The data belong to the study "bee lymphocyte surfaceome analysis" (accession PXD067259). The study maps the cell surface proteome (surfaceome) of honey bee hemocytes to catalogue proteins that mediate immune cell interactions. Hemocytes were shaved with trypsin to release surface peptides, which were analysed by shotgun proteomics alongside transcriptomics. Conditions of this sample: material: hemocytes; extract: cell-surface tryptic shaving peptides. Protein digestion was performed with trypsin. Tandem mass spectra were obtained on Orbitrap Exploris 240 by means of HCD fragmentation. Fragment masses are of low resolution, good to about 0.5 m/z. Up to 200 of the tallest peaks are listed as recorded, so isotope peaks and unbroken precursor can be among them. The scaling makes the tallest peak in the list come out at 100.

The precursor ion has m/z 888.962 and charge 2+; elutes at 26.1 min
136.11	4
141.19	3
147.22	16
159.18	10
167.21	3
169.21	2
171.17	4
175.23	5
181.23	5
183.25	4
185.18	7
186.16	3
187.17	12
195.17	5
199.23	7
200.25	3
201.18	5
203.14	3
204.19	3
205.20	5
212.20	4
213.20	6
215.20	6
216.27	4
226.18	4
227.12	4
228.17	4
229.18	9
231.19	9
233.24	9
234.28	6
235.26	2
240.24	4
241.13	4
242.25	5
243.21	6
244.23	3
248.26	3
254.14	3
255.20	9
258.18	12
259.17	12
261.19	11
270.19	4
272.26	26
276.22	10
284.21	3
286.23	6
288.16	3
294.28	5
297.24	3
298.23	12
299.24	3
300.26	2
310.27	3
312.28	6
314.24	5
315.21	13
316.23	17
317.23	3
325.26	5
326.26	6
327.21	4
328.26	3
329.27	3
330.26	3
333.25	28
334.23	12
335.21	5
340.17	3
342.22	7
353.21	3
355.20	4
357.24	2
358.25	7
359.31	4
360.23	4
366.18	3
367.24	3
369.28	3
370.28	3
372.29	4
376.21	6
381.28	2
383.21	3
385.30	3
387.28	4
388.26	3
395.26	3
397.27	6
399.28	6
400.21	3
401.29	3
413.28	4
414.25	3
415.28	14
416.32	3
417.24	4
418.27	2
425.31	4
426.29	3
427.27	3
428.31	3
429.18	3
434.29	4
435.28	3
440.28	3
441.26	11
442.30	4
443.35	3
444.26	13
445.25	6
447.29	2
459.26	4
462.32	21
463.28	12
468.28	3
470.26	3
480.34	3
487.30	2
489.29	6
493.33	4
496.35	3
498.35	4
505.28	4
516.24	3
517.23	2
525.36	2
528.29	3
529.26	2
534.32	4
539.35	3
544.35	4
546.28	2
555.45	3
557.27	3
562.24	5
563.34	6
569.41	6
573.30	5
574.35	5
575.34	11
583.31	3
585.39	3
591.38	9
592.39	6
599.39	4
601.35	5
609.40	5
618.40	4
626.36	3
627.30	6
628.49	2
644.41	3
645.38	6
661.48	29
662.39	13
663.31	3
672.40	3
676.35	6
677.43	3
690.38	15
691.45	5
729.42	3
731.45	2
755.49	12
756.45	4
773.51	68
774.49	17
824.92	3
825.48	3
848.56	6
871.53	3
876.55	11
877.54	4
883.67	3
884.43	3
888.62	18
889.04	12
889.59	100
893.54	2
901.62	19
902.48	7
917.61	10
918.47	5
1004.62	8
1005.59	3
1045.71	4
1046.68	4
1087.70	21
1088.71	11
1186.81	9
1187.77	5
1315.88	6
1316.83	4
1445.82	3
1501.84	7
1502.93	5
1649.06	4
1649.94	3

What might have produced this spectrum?
KFGEEVWKPTLEGEK [high]

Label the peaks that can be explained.
147.22  y1
575.34  y5
676.35  y6
773.51  y7
901.62  y8
1087.70  y9
1186.81  y10
591.38  b5
690.38  b6
876.55  b7
1004.62  b8
755.49  y7-H2O
883.67  y8-H2O
573.30  b5-H2O
672.40  b6-H2O
248.26  a2
434.29  a4
563.34  a5
848.56  a7
258.18  b2-H2O or y2-H2O
259.17  b2-NH3 or y2-NH3
276.22  y2 or b2
315.21  b3-H2O or y3-H2O
316.23  b3-NH3 or y3-NH3
333.25  y3 or b3
444.26  y4-H2O or b4-H2O
462.32  y4 or b4
159.18  W immonium
677.43  y6+i
691.45  b6+i
774.49  y7+i
877.54  b7+i
902.48  y8+i
1005.59  b8+i
1088.71  y9+i
1187.77  y10+i

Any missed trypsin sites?
1 found, after K1.

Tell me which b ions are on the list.
b5, b6, b7 and b8.